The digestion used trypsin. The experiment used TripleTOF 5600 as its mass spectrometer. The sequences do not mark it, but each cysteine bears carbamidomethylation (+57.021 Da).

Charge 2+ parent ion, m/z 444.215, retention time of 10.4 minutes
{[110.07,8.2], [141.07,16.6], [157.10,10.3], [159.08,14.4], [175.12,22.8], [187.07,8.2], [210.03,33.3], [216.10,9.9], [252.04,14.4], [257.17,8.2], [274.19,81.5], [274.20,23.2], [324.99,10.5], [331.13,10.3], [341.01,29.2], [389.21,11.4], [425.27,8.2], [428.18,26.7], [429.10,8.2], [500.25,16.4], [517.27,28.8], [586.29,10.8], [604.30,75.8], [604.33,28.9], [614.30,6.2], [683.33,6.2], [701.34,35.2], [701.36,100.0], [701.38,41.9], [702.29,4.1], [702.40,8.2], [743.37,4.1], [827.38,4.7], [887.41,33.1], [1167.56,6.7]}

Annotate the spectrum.
274.19 is y2 +VR, 389.21 is y3 +D, 517.27 is y4 +Q, 604.30 is y5 +S, 701.36 is y6 +P, 187.07 is b2 +AD, 500.25 is y4-NH3, 586.29 is y5-H2O, 887.41 is precursor, 331.13 is int SQD

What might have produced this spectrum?
1. ADPSQDVR	0.99

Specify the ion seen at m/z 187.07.
The peak at m/z 187.07 comes from b2, that is, the first 2 residues (AD), charge 1+.

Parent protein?
Collagen alpha-1(VI) chain (Col6a1, Q04857), residues 862 to 869.

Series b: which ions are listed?
b2.

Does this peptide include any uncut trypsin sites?
There are none.